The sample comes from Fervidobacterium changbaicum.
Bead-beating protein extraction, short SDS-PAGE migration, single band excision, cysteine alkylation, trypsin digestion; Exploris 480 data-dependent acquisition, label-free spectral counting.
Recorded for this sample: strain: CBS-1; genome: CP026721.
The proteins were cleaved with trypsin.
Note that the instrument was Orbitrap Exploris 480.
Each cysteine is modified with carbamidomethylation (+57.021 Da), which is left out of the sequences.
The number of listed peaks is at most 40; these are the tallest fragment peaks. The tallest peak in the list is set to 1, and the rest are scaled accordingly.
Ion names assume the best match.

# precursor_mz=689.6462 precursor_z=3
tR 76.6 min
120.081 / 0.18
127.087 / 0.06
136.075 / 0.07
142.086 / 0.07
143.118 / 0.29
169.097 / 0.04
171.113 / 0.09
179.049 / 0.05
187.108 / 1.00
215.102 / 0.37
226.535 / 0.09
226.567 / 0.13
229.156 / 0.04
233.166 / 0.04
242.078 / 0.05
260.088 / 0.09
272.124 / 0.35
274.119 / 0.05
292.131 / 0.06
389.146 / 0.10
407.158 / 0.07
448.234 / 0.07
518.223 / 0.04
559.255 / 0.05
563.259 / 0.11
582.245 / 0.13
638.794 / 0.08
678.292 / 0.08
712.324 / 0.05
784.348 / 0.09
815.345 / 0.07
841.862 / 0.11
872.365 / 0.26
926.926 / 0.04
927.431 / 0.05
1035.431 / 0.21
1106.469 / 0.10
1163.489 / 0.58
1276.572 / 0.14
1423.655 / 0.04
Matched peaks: immonium F = 120.08 | immonium Y = 136.08 | internal-GI-CO = 143.12 | internal-GI = 171.11 | y1 = 179.05 | a2 = 187.11 | b2 = 215.10 | internal-DGS-H2O = 242.08 | internal-DGS = 260.09 | b3 = 272.12 | y2-H2O = 274.12 | y2 = 292.13 | internal-DGSF = 407.16 | y3 = 448.23 | y8(2+) = 518.22 | y4 = 563.26 | y10(2+) = 582.25 | y11(2+) = 638.79 | y5 = 678.29 | y12(2+) = 712.32 | y14(2+) = 784.35 | y6 = 815.35 | y15(2+) = 841.86 | y7 = 872.37 | y17(2+) = 926.93 | y17(2+) isotope = 927.43 | y8 = 1035.43 | y9 = 1106.47 | y10 = 1163.49 | y11 = 1276.57 | y12 = 1423.66
Peptide candidates:
1. DVGIDGSFIGAYGHDDRIC (99%)
Theoretical neutral mass: 2065.9164 Da
Intensity explained: 89%
Bond coverage: 16 of 18
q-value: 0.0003
Species: Fervidobacterium changbaicum
Termini: one end was not made by the enzyme
Order not shown by the fragments: D1-V2, G6-S7